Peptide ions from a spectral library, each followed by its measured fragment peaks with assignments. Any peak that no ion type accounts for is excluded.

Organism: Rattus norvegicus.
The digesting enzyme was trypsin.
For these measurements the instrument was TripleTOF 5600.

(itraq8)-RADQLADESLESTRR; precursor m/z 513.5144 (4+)
1386.716|9% "b10-NH3"
888.524|17% "b5"
775.438|16% "b4"
758.408|11% "b4-NH3"
647.371|22% "b3"
645.825|12% "b9++"
631.308|13% "y5-NH3"
630.341|18% "b3-NH3"
602.322|11% "b8++"
537.789|68% "b7++"
515.319|15% "b2-NH3"
502.276|35% "y4-NH3"
489.255|25% "y8++"
424.733|14% "y7++"
388.218|30% "b4++"
324.189|100% "b3++"
314.195|9% "y2-NH3"
260.152|13% "y4++"
245.075|11% "int(DE)"
231.157|12% "b1++"
201.121|8% "int(SL)"
175.118|33% "y1"
158.095|9% "y1-NH3"
112.086|24% "Imm-R-NH3"
102.055|20% "Imm-E"
Confidence: 99%

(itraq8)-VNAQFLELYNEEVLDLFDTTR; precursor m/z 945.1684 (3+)
1382.749|22% "b9"
1219.701|17% "b8"
1208.599|29% "y10"
1106.611|60% "b7"
1079.583|15% "y9"
980.492|68% "y8"
977.558|83% "b6"
867.414|43% "y7"
864.498|79% "b5"
752.400|43% "y6"
717.416|100% "b4"
589.370|58% "b3"
377.216|79% "y3"
Confidence: 99%

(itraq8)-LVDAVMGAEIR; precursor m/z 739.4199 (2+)
1060.529|34% "y10"
846.443|45% "y8"
545.300|29% "y5"
517.362|62% "b2"
418.292|87% "b1"
330.164|32% "y6-NH3++"
305.208|69% "intact tag"
288.202|100% "y2"
175.119|45% "y1"
Confidence: 99%